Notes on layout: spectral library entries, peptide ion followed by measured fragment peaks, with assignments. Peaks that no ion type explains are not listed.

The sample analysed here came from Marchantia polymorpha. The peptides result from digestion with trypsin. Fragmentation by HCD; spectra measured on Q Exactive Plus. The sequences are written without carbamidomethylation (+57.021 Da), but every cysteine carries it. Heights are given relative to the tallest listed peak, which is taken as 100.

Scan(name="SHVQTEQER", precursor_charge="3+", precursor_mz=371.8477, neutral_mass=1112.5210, mz=[101.071,102.055,110.071,158.092,175.118,197.102,225.097,268.133,286.149,304.160,306.155,324.165,414.206,415.191,432.217,452.222,535.259,543.248,553.269,561.259,662.307], rel_int=[14,50,8,10,50,7,97,8,8,33,7,63,12,30,100,24,19,32,9,19,7], label=["imm(Q)","imm(E)","imm(H)","y1-17","y1","a2","b2","b5-18(2+)","y2-18","y2","b3-18","b3","y3-18","y3-17","y3","b4","b5-18","y4-18","b5","y4","y5"])
Chance of being right: 99%

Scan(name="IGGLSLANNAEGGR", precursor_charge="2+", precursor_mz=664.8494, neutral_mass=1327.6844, mz=[102.055,143.118,171.112,175.118,183.112,201.123,228.134,258.145,289.160,315.165,410.236,418.204,428.249,489.240,603.283,717.327,788.362,901.448,988.477,1158.581], rel_int=[10,24,24,13,13,10,58,13,27,14,21,10,14,8,15,47,86,45,100,8], label=["imm(E)","a2","b2","y1","int. LS-18","int. LS","b3","int. GLS","y3","int. GGLS","b5-18","y4","b5","y5","y6","y7","y8","y9","y10","y12"])
Chance of being right: 99%